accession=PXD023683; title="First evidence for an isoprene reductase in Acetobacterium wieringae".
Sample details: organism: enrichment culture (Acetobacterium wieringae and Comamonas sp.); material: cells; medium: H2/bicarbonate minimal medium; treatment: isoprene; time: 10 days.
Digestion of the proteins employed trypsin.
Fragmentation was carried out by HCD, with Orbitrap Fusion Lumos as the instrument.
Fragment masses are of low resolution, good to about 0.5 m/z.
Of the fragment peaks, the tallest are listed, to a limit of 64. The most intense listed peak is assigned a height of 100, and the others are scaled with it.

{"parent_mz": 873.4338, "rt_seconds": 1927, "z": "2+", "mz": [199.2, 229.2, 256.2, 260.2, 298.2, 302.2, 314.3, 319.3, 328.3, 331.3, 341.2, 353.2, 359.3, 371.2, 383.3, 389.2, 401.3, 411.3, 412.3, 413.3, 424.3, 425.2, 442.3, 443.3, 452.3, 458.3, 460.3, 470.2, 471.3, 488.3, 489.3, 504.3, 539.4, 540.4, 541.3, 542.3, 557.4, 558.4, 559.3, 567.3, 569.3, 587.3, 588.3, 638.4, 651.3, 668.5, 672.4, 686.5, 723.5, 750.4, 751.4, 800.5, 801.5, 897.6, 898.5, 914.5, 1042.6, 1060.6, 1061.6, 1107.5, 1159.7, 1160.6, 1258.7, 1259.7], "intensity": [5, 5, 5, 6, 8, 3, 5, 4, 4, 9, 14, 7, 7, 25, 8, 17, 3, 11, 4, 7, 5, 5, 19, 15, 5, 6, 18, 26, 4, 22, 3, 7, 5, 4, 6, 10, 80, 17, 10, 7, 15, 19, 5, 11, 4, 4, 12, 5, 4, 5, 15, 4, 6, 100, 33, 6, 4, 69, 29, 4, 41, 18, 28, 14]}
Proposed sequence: EGSDVVVYPQDPEALK
Estimated probability: 99%
PTMs: none
Chemical formula: C77H120N18O28
Calculated mass: 1744.8519 Da
Precursor error: +0.6 ppm
Backbone bonds with an ion: 11 of 15
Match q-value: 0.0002
Observed mass: 1744.853 Da
Order not fixed by the main ion series: E1-D4, L15-K16
Annotated peaks:
mz,ion
260.2,y2
331.3,y3
460.3,y4
557.4,y5
672.4,y6
800.5,y7
897.6,y8
1060.6,y9
1159.7,y10
1258.7,y11
389.2,b4
488.3,b5
587.3,b6
686.5,b7
314.3,y3-NH3
442.3,y4-H2O
539.4,y5-H2O
1042.6,y9-H2O
256.2,b3-H2O
371.2,b4-H2O
470.2,b5-H2O
569.3,b6-H2O
668.5,b7-H2O
489.3,b5 13C
558.4,y5 13C
588.3,b6 13C
898.5,y8 13C
1061.6,y9 13C
1160.6,y10 13C
1259.7,y11 13C